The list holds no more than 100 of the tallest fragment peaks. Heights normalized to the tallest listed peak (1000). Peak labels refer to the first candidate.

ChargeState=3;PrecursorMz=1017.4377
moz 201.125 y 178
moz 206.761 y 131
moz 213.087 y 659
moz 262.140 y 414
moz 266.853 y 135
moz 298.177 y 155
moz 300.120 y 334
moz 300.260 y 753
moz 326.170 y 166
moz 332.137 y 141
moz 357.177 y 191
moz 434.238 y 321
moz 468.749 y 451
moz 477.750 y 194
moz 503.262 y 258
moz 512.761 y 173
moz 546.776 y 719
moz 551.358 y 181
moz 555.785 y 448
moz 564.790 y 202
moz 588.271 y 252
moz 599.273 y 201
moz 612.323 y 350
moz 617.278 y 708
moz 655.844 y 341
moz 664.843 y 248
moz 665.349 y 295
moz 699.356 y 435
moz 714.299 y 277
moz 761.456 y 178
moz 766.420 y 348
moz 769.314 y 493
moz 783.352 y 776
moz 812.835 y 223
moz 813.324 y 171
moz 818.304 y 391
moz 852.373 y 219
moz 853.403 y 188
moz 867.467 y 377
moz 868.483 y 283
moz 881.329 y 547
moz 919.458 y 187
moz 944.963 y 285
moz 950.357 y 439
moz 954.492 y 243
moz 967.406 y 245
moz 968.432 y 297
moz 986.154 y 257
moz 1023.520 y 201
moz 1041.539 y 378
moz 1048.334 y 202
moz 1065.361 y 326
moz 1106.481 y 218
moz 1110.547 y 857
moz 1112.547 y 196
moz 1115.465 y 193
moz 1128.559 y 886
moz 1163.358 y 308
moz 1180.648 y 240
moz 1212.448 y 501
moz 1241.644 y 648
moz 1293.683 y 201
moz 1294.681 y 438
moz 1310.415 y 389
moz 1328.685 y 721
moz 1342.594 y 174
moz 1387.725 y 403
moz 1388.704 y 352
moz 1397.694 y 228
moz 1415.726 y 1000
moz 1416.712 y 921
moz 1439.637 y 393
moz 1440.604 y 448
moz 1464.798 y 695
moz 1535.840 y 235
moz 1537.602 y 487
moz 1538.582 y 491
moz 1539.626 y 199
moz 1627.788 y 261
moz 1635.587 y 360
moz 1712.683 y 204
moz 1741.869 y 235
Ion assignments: y2+ +DK at 262.140, y5+ +PEE at 617.278, y7+ +PS[Phospho] at 881.329, y8+ +S[Phospho] at 1048.334, y9+ +D at 1163.358, y10+ +F at 1310.415, y13+ +PDI at 1635.587, y13++ at 818.304, b7+ at 766.420, b8+ +T at 867.467, b8++ at 434.238, b9+ +S at 954.492, b9++ at 477.750, b10+ +S at 1041.539, b11+ +S at 1128.559, b11++ at 564.790, b12+ +L at 1241.644, b13+ +S at 1328.685, b13++ at 664.843, b14+ +S at 1415.726, b16+ +PD at 1627.788, y5-H2O+ at 599.273, y7-H3PO4+ at 783.352, y8-H3PO4+ at 950.357, y9-H3PO4+ at 1065.361, y10-H3PO4+ at 1212.448, y13-H3PO4+ at 1537.602, y13-H3PO4++ at 769.314, y14-H3PO4++ at 812.835, b9-H2O++ at 468.749, b10-H2O+ at 1023.520, b10-NH3++ at 512.761, b11-H2O+ at 1110.547, b11-H2O++ at 555.785, b12-H2O++ at 612.323, b13-H2O++ at 655.844, b14-H2O+ at 1397.694, b14-H2O++ at 699.356, a14+ at 1387.725, internal SL at 201.125, internal PD at 213.087, internal SPD at 300.120, internal PDI at 326.170, b13++ isotope at 665.349
Peptide call: RPPSQSLTSSSLSSPDIFDS[Phospho]PS[Phospho]PEEDK
Confidence: 0.99
Close rivals: none
Modified residues: phosphorylation on S20 and phosphorylation on S22
Chemical formula: C122H194N32O55P2
Monoisotopic mass: 3049.2843 Da
Intensity explained: 62%
Bonds covered: 15 of 26
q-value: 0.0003
Protein match: SH3 domain-containing kinase-binding protein 1 (SH3KBP1, Q96B97)
Residues: 490-516
Order taken from the database: R1-L7, P15-D16, P21-S22, P23-E25, D26-K27

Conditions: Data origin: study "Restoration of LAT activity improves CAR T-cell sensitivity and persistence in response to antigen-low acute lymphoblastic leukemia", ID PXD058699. Material from Homo sapiens was analysed. Conditions of this sample: strain: Jurkat (CD22BBz CAR clone) co-incubated with NALM6; material: cells; time: 15 min co-incubation; extract: phosphopeptides (TiO2 and Fe-NTA enrichment); fraction: high pH fraction 5. Proteolytic enzyme: trypsin. The peptide ions were fragmented by HCD; the mass spectrometer was Q Exactive HF-X.